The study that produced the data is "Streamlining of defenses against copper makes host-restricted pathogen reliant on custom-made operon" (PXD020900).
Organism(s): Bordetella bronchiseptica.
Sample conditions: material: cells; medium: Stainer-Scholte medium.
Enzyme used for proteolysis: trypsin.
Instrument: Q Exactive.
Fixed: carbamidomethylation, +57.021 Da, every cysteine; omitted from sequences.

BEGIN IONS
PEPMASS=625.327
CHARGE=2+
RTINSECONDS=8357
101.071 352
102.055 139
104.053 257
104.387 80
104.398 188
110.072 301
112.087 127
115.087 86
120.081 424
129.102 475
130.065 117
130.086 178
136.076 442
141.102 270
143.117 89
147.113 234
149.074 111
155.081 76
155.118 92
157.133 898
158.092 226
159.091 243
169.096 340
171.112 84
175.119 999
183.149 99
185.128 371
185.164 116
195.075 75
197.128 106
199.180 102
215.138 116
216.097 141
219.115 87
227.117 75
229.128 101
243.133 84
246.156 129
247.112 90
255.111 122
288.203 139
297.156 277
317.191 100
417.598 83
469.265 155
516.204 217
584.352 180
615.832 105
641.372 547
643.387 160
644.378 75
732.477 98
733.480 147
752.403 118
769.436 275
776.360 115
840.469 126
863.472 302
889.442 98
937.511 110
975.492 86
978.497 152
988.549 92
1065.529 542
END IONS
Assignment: ALSDGYNQLLR
Posterior probability: 99%
Close rivals: none
Chemical formula: C54H88N16O18 | Calculated monoisotopic mass: 1248.6463 Da | Backbone bonds with an ion: 6 of 10 | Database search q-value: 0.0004 | Protein: PF06097 family protein (L490_0612, A0ABR4RLX5) | Position in protein: 311-321 | Species: Bordetella bronchiseptica | Neutral mass: 1248.639 Da | Order not fixed by the main ion series: A1-L2, G5-Y6, N7-L9
Peaks accounted for: 175.12 is y(1); 288.20 is y(2); 643.39 is y(5); 863.47 is y(7); 978.50 is y(8); 1065.53 is y(9); 185.13 is b(2); 158.09 is y(1)-NH3; 157.13 is a(2); 101.07 is immonium Q; 112.09 is immonium R-NH3; 136.08 is immonium Y
Likely co-fragmented peptide: RDEDFLIIAR, charge 2, m/z 624.34; its peaks: 246.16 is y(2); 516.20 is b(4); 732.48 is y(6); 776.36 is b(6); 889.44 is b(7)